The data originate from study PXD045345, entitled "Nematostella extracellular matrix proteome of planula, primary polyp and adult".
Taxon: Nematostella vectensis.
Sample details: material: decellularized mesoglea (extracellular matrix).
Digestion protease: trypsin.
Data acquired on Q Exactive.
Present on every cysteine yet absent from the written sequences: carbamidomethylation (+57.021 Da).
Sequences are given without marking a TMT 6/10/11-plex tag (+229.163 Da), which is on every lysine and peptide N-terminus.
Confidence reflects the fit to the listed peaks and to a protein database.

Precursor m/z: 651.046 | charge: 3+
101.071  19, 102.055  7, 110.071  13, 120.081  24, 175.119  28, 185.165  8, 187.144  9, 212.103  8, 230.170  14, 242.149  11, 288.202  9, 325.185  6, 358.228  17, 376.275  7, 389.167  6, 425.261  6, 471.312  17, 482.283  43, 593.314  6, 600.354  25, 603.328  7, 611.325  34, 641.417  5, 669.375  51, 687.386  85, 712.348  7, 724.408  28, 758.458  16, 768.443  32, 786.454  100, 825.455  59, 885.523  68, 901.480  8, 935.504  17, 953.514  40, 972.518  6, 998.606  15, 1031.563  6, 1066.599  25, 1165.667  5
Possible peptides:
#1 QIESVVLQTLEGHLR (confidence 99%)
Modifications: only the fixed ones | Calculated mass: 1950.1101 Da | Share of listed intensity explained: 88% | Cleavages seen: 14 of 14 | Protein match: Band 7 domain-containing protein (NEMVEDRAFT_v1g189130, A7SF43) | Residues: 98-112 | Protein's organism: Nematostella vectensis | Observed mass: 1950.116 Da
Fragment annotation:
b5	786.454
b4	687.386
b6	885.523
y7	825.455
b4-H2O	669.375
y4	482.283
y8	953.514
y5	611.325
b5-H2O	768.443
y6	724.408
y1	175.119
b3	600.354
y9	1066.599
imm Q	101.071
b1	358.228
y8-H2O	935.504
b2	471.312
a5	758.458
b7	998.606
whole tag	230.170
imm H	110.071
int(LQ)	242.149
y2	288.202
imm E	102.055
y3	425.261
y5-H2O	593.314
y10	1165.667